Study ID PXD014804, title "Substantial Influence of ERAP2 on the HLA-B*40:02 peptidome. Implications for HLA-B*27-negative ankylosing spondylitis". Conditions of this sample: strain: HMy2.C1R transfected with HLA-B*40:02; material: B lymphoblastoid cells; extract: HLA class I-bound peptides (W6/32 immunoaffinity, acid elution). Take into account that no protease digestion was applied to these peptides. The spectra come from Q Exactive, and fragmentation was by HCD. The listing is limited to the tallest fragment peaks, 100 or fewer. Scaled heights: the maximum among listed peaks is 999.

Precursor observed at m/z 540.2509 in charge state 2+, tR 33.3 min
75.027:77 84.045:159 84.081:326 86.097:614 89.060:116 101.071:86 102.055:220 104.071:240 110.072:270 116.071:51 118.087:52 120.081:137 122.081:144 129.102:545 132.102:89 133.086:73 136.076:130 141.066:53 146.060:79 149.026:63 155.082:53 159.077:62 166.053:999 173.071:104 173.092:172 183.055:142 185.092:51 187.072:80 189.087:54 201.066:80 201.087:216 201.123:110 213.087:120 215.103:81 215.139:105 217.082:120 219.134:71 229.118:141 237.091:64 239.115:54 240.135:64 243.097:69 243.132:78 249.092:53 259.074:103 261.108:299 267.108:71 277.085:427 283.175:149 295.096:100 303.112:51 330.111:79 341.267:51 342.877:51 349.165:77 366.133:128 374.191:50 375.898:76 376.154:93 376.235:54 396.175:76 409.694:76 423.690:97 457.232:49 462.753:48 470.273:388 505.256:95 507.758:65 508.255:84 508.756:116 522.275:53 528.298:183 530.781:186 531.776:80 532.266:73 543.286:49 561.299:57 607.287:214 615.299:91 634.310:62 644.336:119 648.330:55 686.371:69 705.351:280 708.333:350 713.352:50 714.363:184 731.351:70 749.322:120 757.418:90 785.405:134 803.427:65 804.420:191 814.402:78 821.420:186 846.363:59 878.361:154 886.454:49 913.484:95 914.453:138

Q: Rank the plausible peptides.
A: KEDEIVAEM[Oxidation] (firm, 99%)

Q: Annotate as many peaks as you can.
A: 166.053 [y1], 295.096 [y2], 366.133 [y3], 615.299 [b5], 714.363 [b6], 785.405 [b7], 914.453 [b8], 277.085 [y2-H2O], 240.135 [b2-H2O], 243.097 [b4-NH3 2+], 686.371 [a6], 886.454 [a8], 508.255 [parent-CH4SO 2+], 457.232 [internal DEIV], 84.045 [immonium E-H2O], 84.081 [immonium K-NH3], 86.097 [immonium L/I], 102.055 [immonium E]